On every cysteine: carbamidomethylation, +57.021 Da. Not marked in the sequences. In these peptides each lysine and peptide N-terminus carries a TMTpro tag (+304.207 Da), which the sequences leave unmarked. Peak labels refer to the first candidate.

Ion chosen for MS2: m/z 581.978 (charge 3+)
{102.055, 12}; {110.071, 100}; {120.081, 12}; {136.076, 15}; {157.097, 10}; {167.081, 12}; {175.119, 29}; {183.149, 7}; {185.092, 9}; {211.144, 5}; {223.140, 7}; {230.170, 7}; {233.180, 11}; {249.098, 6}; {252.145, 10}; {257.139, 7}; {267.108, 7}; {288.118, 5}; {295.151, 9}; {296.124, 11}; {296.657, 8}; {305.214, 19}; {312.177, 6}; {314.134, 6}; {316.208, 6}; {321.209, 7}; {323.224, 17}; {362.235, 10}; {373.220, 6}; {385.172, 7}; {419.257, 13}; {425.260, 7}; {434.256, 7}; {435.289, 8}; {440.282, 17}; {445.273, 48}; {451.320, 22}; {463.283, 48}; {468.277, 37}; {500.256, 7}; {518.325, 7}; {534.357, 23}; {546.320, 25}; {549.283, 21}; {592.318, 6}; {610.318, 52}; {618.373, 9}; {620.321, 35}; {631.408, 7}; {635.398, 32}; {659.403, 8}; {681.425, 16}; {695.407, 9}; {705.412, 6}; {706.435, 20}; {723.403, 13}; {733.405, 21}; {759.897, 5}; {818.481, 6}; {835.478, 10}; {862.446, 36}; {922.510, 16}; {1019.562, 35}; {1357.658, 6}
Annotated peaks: E immonium at 102.055; H immonium at 110.071; F immonium at 120.081; whole tag at 305.214; b1 at 434.256; y1 at 451.320; b6++ at 500.256; y2-CH4SO at 534.357; b2 at 549.283; b3 at 620.321; y3-CH4SO at 681.425; a4 at 705.412; b4 at 733.405; y4-CH4SO at 818.481; b5 at 862.446
Assignment: EDAIEHFM(ox)K
Confidence: 0.99
Modifications: oxidation on M8
Elemental formula: C65[13C]14H124N14[15N]4O23S
Monoisotopic mass: 1742.9159 Da
Intensity explained: 34%
Bond coverage: 7 of 8
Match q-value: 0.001
From protein: Poly [ADP-ribose] polymerase 1 (PARP1, P09874)
Measured neutral mass: 1742.912 Da

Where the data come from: Species: Homo sapiens. The digesting enzyme was trypsin. Fragmentation was carried out by HCD, with Q Exactive as the instrument.